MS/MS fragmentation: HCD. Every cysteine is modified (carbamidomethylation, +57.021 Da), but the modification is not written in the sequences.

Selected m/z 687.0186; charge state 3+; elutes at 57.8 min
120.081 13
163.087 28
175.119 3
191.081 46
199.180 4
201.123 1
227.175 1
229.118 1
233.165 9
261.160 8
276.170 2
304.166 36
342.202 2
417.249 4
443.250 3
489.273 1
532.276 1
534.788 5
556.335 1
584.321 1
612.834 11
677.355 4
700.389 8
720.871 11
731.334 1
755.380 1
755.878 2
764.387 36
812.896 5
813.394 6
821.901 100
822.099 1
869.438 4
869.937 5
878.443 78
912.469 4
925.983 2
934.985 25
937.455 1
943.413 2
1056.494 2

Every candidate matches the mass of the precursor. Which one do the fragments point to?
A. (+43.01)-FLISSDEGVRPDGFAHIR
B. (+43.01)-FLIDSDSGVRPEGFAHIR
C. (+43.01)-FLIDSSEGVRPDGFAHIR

Chosen: C ((+43.01)-FLIDSSEGVRPDGFAHIR). The counts of b and y ions that match are 13 for A, 11 for B and 16 for C.

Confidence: firm, 99%
Matched peaks:
175.119 y1
700.389 y6
912.469 y8
534.788 y9++
584.321 y10++
612.834 y11++
677.355 y12++
720.871 y13++
764.387 y14++
821.901 y15++
878.443 y16++
934.985 y17++
191.081 b1
304.166 b2
417.249 b3
532.276 b4
755.380 y14-H2O++
755.878 y14-NH3++
812.896 y15-H2O++
813.394 y15-NH3++
869.438 y16-H2O++
869.937 y16-NH3++
925.983 y17-H2O++
163.087 a1
276.170 a2
199.180 LI-CO internal
201.123 ID-CO internal
227.175 LI internal
229.118 ID internal
342.202 LID internal
120.081 F immonium